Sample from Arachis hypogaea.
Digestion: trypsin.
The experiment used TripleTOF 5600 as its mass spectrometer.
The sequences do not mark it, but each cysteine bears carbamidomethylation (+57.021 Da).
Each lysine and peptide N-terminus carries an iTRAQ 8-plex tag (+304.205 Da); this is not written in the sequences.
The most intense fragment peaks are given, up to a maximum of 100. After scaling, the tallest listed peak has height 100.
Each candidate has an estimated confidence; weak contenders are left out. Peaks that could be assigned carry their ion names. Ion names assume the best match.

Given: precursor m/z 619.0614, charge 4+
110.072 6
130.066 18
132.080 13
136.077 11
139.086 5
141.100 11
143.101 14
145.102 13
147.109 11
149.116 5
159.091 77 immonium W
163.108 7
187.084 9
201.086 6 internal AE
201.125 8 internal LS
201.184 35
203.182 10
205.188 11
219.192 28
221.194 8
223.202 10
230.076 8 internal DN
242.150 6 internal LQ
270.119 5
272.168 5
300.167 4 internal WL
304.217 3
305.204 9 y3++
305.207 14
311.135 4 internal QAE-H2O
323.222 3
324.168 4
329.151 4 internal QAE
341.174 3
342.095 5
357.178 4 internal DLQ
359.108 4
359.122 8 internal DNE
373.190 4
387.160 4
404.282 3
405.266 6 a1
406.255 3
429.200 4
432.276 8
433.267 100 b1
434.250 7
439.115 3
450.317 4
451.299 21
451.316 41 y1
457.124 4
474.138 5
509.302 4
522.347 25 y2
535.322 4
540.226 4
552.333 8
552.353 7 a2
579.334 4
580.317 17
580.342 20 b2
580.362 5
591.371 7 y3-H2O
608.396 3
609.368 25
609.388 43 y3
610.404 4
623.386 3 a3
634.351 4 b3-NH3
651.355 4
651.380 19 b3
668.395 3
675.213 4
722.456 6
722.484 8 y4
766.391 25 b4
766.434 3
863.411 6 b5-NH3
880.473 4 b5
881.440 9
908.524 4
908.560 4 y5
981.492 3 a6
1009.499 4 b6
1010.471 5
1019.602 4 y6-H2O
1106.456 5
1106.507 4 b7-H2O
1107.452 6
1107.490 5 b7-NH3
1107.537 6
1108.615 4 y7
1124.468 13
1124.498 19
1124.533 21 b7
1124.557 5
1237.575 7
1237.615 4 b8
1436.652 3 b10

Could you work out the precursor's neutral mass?
2472.216 Da = 4 × (m/z − 1.00728).

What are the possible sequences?
QFADNEDLQAEWLSAK
Certainty: confident, 99%

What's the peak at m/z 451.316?
The peak at m/z 451.316 belongs to y1, i.e. the last residue (K), charge 1+.